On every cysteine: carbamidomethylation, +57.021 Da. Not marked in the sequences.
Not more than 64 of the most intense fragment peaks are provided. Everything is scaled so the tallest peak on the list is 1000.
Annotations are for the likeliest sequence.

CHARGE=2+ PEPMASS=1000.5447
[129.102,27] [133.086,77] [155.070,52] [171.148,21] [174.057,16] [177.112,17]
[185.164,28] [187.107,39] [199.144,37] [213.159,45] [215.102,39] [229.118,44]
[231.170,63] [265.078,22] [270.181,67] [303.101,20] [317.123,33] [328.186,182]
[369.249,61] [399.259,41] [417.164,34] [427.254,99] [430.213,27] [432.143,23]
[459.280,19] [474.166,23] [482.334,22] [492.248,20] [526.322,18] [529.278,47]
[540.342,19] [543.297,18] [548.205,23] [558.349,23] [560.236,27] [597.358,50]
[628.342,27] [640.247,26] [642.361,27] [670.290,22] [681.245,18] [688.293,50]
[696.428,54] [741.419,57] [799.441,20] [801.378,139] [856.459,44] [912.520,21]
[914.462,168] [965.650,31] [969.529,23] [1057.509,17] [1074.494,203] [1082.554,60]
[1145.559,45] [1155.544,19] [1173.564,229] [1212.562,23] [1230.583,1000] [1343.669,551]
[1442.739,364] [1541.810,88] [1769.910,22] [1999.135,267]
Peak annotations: [(231.17, "y2 +VI"), (459.28, "y4 +LD"), (558.35, "y5 +V"), (174.06, "b1 +(+42.01)-M"), (303.10, "b2 +E"), (432.14, "b3 +E"), (560.24, "b4 +K"), (688.29, "b5 +Q"), (801.38, "b6 +I"), (914.46, "b7 +L"), (1074.49, "b8 +C"), (1173.56, "b9 +V"), (1230.58, "b10 +G"), (1343.67, "b11 +L"), (1442.74, "b12 +V"), (1541.81, "b13 +V"), (1769.91, "b15 +LD"), (213.16, "y2-18"), (328.19, "y3-18"), (540.34, "y5-18"), (670.29, "b5-18"), (1155.54, "b9-18"), (1212.56, "b10-18"), (171.15, "int VV-28"), (187.11, "int DV-28"), (199.14, "int VV"), (215.10, "int DV"), (229.12, "int LD"), (270.18, "int VGL"), (369.25, "int VGLV"), (427.25, "int VVLD"), (430.21, "int LCVG")]
Sequences that fit:
  (+42.01)-MEEKQILCVGLVVLDVI, probability 99%
PTMs: acetylation on the N-terminus
Calculated monoisotopic mass: 1999.0734 Da
Mass error: +0.7 ppm
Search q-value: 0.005
From protein: Ketohexokinase (KHK, P50053)
Taxon: Homo sapiens

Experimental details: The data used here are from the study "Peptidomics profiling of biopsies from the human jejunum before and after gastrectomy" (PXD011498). The sample was sourced from Homo sapiens. Recorded for this sample: material: jejunum biopsy tissue; extract: peptides, guanidine HCl homogenate, acetonitrile precipitation, HLB solid phase extraction, reduced and alkylated. Protease: none. Run on Q Exactive.